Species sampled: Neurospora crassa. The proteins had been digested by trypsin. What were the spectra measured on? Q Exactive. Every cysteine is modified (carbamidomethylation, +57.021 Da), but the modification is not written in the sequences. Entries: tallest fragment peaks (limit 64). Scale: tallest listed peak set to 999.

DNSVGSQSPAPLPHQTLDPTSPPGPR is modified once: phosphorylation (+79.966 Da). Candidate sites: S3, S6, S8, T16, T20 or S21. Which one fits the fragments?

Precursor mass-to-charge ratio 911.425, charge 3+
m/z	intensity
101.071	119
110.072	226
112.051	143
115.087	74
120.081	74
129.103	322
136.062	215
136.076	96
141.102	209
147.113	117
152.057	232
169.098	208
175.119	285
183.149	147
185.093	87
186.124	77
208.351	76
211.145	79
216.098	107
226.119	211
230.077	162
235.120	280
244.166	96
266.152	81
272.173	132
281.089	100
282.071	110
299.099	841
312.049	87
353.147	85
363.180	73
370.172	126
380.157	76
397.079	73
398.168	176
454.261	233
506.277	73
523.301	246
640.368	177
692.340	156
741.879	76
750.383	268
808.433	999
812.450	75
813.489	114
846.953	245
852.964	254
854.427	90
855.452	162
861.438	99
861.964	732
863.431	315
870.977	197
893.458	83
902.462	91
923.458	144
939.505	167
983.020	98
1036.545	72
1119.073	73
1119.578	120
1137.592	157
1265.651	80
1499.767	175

A fit to b3+ at 397.079 and y22++ at 1119.073 is obtained with S3 and not with S6. What is seen for b3+ at 397.079, y19++ at 983.020 and y22++ at 1119.073 fits S3 and does not fit S8. A modification at S3 accounts for y14++ at 750.383, y18++ at 939.505 and y14+ at 1499.767, whereas one at T16 does not. The peptide is DNS(ph)VGSQSPAPLPHQTLDPTSPPGPR; the site is S3.

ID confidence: high
Fragment ions: 175.12 -> y1+ | 272.17 -> y2+ | 523.30 -> y5+ | 808.43 -> y8+ | 923.46 -> y9+ | 1036.55 -> y10+ | 1137.59 -> y11+ | 1265.65 -> y12+ | 1499.77 -> y14+ | 750.38 -> y14++ | 855.45 -> y16++ | 939.51 -> y18++ | 983.02 -> y19++ | 1119.07 -> y22++ | 230.08 -> b2+ | 397.08 -> b3+ | 506.28 -> y5-NH3+ | 1119.58 -> y11-H2O+ | 741.88 -> y14-NH3++ | 846.95 -> y16-NH3++ | 299.10 -> b3-H3PO4+ | 398.17 -> b4-H3PO4+ | 141.10 -> internal-PA-CO | 169.10 -> internal-PA | 183.15 -> internal-PL-CO | 185.09 -> internal-SP | 211.15 -> internal-PL | 216.10 -> internal-SQ | 235.12 -> internal-PH | 266.15 -> internal-PAP | 363.18 -> internal-PHQ | 692.34 -> internal-PHQTLD | 101.07 -> immonium Q | 110.07 -> immonium H